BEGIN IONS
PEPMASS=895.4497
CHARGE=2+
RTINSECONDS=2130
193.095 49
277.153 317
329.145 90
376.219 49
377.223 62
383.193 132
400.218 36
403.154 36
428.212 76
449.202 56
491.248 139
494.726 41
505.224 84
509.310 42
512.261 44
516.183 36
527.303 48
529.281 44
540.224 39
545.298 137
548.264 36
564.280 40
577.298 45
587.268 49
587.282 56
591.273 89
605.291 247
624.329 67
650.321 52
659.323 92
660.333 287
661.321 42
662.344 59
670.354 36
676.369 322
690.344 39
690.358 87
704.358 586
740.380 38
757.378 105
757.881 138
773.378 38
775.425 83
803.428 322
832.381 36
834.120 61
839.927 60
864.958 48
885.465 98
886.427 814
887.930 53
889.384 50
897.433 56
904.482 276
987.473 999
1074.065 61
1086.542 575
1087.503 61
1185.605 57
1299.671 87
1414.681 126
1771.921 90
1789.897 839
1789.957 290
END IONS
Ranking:
1. LYVDGGVVTPEN[+0.9840]GEALR (prob. 99%)
Mass error: -2.5 ppm
Explained intensity: 72%
Cleavages seen: 10 of 16
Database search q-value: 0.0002
Neutral mass: 1788.885 Da
Order not fixed by the main ion series: L1-Y2, P10-E11, G13-R17
Peak identities: 545.298 (y5), 660.333 (y6), 886.427 (y8), 987.473 (y9), 1086.542 (y10), 1185.605 (y11), 1299.671 (y13), 650.321 (y13++), 1414.681 (y14), 757.378 (y15++), 277.153 (b2), 376.219 (b3), 491.248 (b4), 548.264 (b5), 605.291 (b6), 704.358 (b7), 803.428 (b8), 904.482 (b9), 587.282 (b6-H2O), 577.298 (a6), 676.369 (a7), 1789.897 (precursor), 329.145 (int VDGG), 757.881 (y15++ isotope)

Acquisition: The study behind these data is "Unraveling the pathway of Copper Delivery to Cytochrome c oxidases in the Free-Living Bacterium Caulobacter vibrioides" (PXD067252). The material is from Caulobacter vibrioides NA1000. Protease: trypsin. The data come from timsTOF Pro.